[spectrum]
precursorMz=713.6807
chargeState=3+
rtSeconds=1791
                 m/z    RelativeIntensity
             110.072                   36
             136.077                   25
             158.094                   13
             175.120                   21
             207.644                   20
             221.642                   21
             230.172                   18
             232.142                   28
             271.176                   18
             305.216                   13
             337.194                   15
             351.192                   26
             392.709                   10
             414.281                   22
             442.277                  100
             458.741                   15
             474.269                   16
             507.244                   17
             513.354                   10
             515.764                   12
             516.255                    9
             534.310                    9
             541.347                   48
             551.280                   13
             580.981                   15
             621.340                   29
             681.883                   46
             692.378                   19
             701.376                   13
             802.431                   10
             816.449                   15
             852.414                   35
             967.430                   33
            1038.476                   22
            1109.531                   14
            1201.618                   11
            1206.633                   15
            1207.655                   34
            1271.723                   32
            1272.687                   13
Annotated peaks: 175.120 is y1, 232.142 is y2, 474.269 is y4, 621.340 is y5, 692.378 is y6, 852.414 is y7, 967.430 is y8, 1038.476 is y9, 442.277 is b1, 221.642 is b1^2, 541.347 is b2, 271.176 is b2^2, 701.376 is b3, 351.192 is b3^2, 802.431 is b4, 458.741 is b5^2, 515.764 is b6^2, 551.280 is b7^2, 158.094 is y1-NH3, 392.709 is b4-H2O^2, 507.244 is b6-NH3^2, 414.281 is a1, 513.354 is a2, 110.072 is H immonium, 305.216 is tag ion
Leading candidate: (tmtpro)-HVC(cam)TNNAADC(cam)AFLEGR
Reliability: 0.90
Runners-up: none
Intensity explained: 67%
Bonds covered: 14 of 15
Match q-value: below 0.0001
Protein match: Plexin-A1 (Plxna1, P70206)
Position in protein: 682-697

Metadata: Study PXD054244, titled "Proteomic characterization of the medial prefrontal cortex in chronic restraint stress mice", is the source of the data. The sample analysed here came from Mus musculus. Recorded for this sample: material: medial prefrontal cortex. The digest was prepared with trypsin. Measurements were performed with Orbitrap Fusion Lumos as the instrument.